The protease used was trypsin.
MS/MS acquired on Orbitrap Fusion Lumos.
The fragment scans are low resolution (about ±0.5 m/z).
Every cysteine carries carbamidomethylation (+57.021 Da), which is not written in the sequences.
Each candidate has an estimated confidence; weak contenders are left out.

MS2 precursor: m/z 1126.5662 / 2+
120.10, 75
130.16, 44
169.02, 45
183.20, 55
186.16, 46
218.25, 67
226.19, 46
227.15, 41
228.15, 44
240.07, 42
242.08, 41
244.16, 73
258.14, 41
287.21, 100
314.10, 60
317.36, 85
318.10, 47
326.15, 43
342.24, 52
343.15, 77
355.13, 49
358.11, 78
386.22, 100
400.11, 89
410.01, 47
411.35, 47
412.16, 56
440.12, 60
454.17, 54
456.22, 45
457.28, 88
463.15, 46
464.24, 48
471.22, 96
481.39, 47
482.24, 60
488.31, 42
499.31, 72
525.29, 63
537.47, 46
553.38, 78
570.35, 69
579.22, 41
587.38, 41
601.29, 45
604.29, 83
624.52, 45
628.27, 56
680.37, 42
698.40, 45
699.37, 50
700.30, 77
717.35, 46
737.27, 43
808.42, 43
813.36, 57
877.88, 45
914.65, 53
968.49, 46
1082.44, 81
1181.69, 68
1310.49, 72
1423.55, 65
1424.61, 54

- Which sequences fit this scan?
  - INGNVAFILEVNCQTDFVAK	0.90

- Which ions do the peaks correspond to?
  {"Imm-F": 120.10, "y2": 218.25, "b2": 228.15, "y3": 317.36, "y4": 464.24, "y5": 579.22, "y6": 680.37, "b7-H2O": 698.40, "b7-NH3": 699.37, "y7": 808.42, "y8": 968.49, "y9": 1082.44, "y10": 1181.69, "y11": 1310.49, "y12": 1423.55, "y12 iso1": 1424.61}

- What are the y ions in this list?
  y2, y3, y4, y5, y6, y7, y8, y9, y10, y11 and y12.

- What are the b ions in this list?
  b2.

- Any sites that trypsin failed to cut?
  No.

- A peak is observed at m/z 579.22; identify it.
  The m/z 579.22 peak is y5, meaning the last 5 residues (DFVAK), charge 1+.